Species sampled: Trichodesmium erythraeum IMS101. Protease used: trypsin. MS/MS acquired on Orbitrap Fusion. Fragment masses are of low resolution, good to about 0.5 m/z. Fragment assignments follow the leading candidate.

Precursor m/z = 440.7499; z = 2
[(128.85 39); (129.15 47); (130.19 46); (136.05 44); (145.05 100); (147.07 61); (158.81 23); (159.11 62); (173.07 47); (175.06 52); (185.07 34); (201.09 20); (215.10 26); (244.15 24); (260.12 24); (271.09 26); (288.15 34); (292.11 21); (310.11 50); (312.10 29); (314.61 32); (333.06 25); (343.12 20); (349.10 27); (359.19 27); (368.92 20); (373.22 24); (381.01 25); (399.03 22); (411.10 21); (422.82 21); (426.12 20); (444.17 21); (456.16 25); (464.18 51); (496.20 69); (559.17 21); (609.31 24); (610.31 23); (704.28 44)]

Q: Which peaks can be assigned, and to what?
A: y1 +K = 147.07; y2 +Y = 310.11; y3 +W = 496.20; y4 +L = 609.31; b2 +TA = 173.07; y1-H2O = 129.15; y2-H2O = 292.11; a2 = 145.05; a3 = 244.15; immonium Y = 136.05; immonium W = 159.11

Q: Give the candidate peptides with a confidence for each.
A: TAVLWYK, probability 0.99

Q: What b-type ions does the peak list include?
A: b2.

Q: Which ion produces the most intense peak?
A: The peak at m/z 145.05 belongs to a2, i.e. the first 2 residues (TA), charge 1+, minus CO.

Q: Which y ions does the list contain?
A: y1, y2, y3 and y4.

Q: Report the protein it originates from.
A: Phosphoribosyltransferase (Tery_2885, Q110L8), residues 123 to 129.